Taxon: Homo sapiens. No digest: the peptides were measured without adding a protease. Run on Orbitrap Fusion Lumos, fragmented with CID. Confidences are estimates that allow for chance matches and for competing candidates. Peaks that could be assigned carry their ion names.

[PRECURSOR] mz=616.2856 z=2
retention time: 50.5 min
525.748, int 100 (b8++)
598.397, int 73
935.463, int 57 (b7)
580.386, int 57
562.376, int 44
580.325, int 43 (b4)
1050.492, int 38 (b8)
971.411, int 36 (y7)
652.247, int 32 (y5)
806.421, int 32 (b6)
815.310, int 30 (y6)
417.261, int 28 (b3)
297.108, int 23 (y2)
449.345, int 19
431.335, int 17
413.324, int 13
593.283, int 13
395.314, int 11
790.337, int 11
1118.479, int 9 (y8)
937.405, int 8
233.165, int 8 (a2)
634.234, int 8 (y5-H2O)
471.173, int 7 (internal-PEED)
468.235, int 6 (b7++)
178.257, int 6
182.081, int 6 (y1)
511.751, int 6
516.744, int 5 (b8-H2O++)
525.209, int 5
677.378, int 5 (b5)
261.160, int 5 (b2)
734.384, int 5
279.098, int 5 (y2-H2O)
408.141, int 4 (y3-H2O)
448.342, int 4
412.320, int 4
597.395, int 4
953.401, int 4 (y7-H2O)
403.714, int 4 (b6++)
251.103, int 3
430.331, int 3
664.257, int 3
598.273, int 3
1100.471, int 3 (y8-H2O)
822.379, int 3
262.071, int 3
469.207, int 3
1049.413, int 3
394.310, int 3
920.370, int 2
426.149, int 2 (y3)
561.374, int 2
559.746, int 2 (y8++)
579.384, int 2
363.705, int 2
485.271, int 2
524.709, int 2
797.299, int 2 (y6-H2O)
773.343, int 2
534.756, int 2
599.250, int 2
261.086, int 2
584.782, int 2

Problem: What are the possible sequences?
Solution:
  IFRYPEEDY - 99%